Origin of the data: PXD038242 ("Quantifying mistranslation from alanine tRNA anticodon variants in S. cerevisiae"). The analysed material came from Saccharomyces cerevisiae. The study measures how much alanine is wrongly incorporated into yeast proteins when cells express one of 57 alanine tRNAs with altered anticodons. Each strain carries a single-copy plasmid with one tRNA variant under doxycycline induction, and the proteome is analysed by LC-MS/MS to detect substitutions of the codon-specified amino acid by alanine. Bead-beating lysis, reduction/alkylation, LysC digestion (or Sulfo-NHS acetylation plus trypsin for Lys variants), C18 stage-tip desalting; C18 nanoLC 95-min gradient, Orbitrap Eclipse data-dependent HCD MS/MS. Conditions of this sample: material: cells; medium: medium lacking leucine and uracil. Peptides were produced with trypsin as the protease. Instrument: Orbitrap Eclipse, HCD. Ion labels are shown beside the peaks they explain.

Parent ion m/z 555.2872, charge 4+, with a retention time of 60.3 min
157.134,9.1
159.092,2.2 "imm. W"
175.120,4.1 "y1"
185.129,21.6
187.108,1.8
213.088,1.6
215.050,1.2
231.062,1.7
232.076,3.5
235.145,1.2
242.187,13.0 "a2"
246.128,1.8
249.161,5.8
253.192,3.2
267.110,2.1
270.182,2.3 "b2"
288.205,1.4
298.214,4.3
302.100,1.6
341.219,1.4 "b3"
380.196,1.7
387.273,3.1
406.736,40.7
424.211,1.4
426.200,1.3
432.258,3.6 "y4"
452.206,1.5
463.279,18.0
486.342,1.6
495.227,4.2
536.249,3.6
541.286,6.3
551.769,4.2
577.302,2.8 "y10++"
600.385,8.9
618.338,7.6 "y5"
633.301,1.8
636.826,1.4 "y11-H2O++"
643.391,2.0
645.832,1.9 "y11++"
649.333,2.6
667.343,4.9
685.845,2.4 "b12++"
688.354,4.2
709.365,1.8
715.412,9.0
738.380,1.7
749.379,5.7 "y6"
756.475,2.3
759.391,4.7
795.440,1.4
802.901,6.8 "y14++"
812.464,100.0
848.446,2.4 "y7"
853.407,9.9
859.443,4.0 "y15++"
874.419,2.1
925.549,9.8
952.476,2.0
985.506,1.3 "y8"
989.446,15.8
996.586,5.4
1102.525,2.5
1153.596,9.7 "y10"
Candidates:
#1 K(+42.01)VAC(+57.02)IGAWHPAHVMWSVAR (99%)
PTMs: acetylation on K1 and carbamidomethylation on C4
Chemical formula: C101H152N30O23S2
Theoretical neutral mass: 2217.1088 Da
Error: +4.9 ppm
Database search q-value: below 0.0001
Organism: Saccharomyces cerevisiae
Neutral mass: 2217.120 Da